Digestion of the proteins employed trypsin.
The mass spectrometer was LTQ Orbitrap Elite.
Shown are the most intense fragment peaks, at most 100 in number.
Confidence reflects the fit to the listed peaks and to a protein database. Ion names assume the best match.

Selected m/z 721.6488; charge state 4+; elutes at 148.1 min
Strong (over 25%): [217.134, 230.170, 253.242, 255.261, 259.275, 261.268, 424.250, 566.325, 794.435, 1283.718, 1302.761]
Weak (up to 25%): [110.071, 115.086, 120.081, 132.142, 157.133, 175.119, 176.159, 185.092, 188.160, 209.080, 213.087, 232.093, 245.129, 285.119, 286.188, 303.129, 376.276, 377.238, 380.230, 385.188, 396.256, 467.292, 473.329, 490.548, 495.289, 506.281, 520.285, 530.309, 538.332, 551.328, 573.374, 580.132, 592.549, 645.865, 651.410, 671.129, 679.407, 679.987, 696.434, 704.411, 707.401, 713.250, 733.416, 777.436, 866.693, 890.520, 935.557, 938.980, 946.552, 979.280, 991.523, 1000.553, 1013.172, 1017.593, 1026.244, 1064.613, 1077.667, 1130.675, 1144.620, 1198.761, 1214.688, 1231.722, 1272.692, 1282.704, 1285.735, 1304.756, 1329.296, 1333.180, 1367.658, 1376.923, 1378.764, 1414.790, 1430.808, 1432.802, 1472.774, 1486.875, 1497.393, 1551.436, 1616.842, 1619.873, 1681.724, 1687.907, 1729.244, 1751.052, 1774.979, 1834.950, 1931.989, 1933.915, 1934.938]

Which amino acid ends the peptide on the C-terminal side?
Arginine [R].

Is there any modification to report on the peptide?
Modified: yes (a TMT 6/10/11-plex tag on the N-terminus and a TMT 6/10/11-plex tag on K21).

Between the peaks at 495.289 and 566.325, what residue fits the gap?
A difference of 71.036 is observed; it matches alanine (A), residue mass 71.037.

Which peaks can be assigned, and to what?
y1	175.119
y6	946.552
y7	1017.593
y8	1130.675
y9	1231.722
y10	1302.761
y11	1430.808
y15	1774.979
b2	424.250
b3	495.289
b4	566.325
b5	679.407
b6	794.435
y7-NH3	1000.553
y9-NH3	1214.688
y10-NH3	1285.735
y11-NH3++	707.401
a2	396.256
a3	467.292
a4	538.332
a5	651.410
internal SGS	232.093
internal ASGS	303.129
imm H	110.071
imm F	120.081
tag ion	230.170

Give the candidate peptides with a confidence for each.
[TMT6plex]-GHAALDPFASGSLQATLALEK[TMT6plex]GDR
How sure: 99%

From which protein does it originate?
Uncharacterized protein (MGAL_10B034230, A0A8B6GA40), residues 128 to 151 (other genes whose proteins hold it: 2).

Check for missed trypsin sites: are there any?
1 altogether: after K21.